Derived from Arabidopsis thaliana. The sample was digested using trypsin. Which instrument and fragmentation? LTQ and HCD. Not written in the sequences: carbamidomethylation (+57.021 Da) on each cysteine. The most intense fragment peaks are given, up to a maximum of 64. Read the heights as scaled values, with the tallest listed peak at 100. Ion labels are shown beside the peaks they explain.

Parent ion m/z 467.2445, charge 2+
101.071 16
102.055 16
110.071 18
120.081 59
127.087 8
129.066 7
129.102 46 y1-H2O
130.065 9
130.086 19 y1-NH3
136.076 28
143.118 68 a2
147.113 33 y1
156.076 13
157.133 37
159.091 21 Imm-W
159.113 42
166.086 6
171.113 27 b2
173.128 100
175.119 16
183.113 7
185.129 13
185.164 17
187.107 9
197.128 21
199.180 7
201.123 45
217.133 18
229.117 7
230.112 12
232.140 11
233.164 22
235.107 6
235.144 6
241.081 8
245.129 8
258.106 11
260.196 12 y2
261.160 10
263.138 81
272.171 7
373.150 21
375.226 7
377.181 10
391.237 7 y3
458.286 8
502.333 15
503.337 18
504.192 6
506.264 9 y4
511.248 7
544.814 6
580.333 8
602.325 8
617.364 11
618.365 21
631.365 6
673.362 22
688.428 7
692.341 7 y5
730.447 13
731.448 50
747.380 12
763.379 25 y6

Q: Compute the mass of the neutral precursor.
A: It is 932.474 Da, since (m/z − 1.00728) × 2 gives that value.

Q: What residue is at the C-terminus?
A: Lysine (K)

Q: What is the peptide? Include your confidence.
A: AVAWDMLK
How sure: 99%

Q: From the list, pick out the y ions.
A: y1, y2, y3, y4, y5 and y6.

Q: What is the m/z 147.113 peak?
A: m/z 147.113 = y1; the last residue (K), charge 1+.